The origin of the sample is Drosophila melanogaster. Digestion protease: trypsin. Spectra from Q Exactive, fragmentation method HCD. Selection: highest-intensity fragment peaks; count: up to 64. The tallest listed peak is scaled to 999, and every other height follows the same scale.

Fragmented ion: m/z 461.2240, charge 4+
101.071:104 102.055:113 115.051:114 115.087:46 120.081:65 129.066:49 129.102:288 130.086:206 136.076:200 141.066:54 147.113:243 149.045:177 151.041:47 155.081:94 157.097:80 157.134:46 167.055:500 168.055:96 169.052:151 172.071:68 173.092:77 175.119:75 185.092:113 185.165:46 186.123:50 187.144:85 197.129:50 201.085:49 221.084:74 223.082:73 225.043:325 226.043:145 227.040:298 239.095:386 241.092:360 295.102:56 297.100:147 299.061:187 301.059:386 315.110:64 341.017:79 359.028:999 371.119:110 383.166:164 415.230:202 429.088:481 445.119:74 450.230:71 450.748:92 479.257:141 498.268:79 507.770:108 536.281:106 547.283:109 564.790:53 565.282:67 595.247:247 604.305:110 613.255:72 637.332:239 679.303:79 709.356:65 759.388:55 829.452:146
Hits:
1. EDRPDTGGGGAGGDRPSIK (prob. 0.90)
Modifications: none
Elemental formula: C73H120N26O30
Error: +0.3 ppm
Share of listed intensity explained: 22%
Backbone bonds with an ion: 8 of 18
Species: Drosophila melanogaster
Residues whose order the peaks leave open: E1-D5, G12-I18
Fragment ions: 129.102 is y1-H2O, 595.247 is b5-H2O, 147.113 is y1, 130.086 is y1-NH3, 415.230 is y8²⁺, 383.166 is b3-H2O, 829.452 is y8, 479.257 is y10²⁺, 102.055 is a1, 507.770 is y11²⁺, 536.281 is y12²⁺, 450.748 is y9²⁺, 613.255 is b5, 564.790 is y13²⁺